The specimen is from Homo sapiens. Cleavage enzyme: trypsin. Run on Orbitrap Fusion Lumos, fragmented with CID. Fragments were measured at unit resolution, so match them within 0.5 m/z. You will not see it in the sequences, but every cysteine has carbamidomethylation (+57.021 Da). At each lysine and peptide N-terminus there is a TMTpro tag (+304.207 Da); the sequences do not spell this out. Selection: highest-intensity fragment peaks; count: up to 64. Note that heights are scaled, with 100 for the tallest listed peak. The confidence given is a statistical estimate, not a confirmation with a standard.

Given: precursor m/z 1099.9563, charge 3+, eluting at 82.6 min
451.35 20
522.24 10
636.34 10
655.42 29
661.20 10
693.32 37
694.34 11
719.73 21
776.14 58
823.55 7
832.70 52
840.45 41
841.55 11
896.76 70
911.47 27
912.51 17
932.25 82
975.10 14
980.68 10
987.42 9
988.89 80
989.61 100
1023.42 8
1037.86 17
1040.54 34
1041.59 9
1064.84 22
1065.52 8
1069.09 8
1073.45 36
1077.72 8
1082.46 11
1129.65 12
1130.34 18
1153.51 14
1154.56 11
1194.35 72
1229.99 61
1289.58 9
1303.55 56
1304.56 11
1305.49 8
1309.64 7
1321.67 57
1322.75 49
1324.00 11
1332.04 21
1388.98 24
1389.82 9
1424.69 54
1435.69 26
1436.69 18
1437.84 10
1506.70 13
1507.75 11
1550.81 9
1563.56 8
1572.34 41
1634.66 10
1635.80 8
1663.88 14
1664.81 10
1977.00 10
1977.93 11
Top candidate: GKGTLEDQIIQANPALEAFGNAK
Conf.: 99%
Other possibilities: none in contention
PTMs: only the fixed ones; Chemical formula: C128[13C]21H244N32[15N]6O44; Monoisotopic mass: 3296.8550 Da; Error: -2.4 ppm; From protein: Myosin-7 (MYH7, P12883); Protein positions: 212-234; Taxon: Homo sapiens
Interpreted peaks:
| m/z | ion |
|---|---|
| 451.35 | y1 |
| 522.24 | y2 |
| 636.34 | y3 |
| 693.32 | y4 |
| 840.45 | y5 |
| 911.47 | y6 |
| 1040.54 | y7 |
| 1153.51 | y8 |
| 1321.67 | y10 |
| 1435.69 | y11 |
| 1506.70 | y12 |
| 1065.52 | b5 |
| 1309.64 | b7 |
| 655.42 | b7(2+) |
| 1550.81 | b9 |
| 776.14 | b9(2+) |
| 1663.88 | b10 |
| 832.70 | b10(2+) |
| 896.76 | b11(2+) |
| 932.25 | b12(2+) |
| 1977.00 | b13 |
| 988.89 | b13(2+) |
| 1037.86 | b14(2+) |
| 1073.45 | b15(2+) |
| 1129.65 | b16(2+) |
| 1194.35 | b17(2+) |
| 1229.99 | b18(2+) |
| 1303.55 | b19(2+) |
| 1332.04 | b20(2+) |
| 1388.98 | b21(2+) |
| 1424.69 | b22(2+) |
| 1023.42 | y7-17 |
| 823.55 | a3 |
| 694.34 | y4 isotope |
| 841.55 | y5 isotope |
| 912.51 | y6 isotope |
| 1041.59 | y7 isotope |
| 1154.56 | y8 isotope |
| 1322.75 | y10 isotope |
| 1436.69 | y11 isotope |
| 1507.75 | y12 isotope |
| 1664.81 | b10 isotope |
| 1977.93 | b13 isotope |